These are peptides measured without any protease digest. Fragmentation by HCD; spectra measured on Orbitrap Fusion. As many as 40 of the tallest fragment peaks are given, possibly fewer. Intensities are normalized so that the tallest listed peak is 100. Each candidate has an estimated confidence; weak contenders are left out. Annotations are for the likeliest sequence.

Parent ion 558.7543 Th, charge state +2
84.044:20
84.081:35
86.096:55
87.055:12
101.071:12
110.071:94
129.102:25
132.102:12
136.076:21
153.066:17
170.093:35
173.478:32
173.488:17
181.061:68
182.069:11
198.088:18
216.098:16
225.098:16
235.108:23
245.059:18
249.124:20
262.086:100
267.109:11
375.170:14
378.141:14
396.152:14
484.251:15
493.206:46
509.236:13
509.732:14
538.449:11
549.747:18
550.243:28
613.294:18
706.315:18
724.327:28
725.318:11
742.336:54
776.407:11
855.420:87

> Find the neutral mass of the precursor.
1115.494 Da, obtained as 2 × (m/z − 1.00728).

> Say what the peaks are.
y1 +L	132.102
y4 +HSQ	484.251
y5 +E	613.294
y6 +E	742.336
y7 +I	855.420
b2 +NM[+15.9949]	262.086
b3 +I	375.170
b8 2+	493.206
y6-H2O	724.327
b2-CH4SO	198.088
b2-NH3	245.059
b6-CH4SO	706.315
a1	87.055
precursor-H2O 2+	549.747
precursor-NH3 2+	550.243
SQ internal	216.098
HS internal	225.098
EH internal	267.109
EEH-H2O internal	378.141
EEH internal	396.152
IEEH internal	509.236
immonium E-H2O	84.044
immonium L/I	86.096
immonium Q	101.071
immonium H	110.071

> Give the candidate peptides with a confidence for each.
NM[+15.9949]IEEHSQL (prob. 99%)

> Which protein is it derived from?
Triple functional domain protein (TRIO, O75962), residues 255 to 263.

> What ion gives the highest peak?
You are looking at b2 at m/z 262.086, which corresponds to the first 2 residues (NM), charge 1+.

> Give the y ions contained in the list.
y1, y4, y5, y6 and y7.